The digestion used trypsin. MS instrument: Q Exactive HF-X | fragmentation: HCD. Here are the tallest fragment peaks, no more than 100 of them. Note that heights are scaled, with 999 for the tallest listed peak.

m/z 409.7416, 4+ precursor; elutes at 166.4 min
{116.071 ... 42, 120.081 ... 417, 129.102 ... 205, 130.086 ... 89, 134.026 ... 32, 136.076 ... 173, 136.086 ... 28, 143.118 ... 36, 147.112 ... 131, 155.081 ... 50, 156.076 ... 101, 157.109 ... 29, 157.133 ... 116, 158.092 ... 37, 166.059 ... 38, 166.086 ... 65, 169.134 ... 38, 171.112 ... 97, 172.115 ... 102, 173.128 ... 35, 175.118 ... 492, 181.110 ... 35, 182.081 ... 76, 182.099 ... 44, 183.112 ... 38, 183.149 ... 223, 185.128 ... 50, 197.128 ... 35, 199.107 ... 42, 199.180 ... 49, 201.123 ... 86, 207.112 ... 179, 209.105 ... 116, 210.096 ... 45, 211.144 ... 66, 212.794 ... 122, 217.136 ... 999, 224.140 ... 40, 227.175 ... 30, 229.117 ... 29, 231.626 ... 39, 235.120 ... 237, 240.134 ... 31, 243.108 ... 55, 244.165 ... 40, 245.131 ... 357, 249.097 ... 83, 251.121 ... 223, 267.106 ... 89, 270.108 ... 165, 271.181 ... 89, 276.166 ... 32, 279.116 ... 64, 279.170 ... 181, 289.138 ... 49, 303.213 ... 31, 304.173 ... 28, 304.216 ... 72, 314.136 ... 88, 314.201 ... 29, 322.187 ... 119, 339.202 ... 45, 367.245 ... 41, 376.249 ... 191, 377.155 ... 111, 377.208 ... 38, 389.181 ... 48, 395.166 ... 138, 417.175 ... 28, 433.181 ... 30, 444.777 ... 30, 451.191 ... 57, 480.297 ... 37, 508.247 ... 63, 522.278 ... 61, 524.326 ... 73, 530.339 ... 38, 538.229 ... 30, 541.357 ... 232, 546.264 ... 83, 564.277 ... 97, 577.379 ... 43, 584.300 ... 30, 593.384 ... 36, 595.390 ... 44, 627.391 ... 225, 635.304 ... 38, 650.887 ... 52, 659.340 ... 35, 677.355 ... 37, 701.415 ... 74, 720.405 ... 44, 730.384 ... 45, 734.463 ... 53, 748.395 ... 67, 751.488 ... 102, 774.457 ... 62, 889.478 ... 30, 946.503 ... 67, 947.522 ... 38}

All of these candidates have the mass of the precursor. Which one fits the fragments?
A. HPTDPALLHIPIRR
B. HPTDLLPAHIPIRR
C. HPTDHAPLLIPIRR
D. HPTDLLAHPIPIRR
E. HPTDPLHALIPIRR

Candidate D.

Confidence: confident
Peak identities: 157.109: y1-H2O | 158.092: y1-NH3 | 175.118: y1 | 235.120: b2 | 271.181: y4++ | 314.136: PTD internal | 322.187: LAH internal | 367.245: PIR internal | 376.249: y6++ | 433.181: b4-H2O | 444.777: y7++ | 451.191: b4 | 480.297: y8++ | 524.326: y4-NH3 | 541.357: y4 | 546.264: b5-H2O | 564.277: b5 | 577.379: PIPIR internal | 593.384: y10++ | 650.887: y11++ | 659.340: b6-H2O | 677.355: b6 | 701.415: y12++ | 720.405: a7 | 730.384: b7-H2O | 734.463: y6-NH3 | 748.395: b7 | 751.488: y6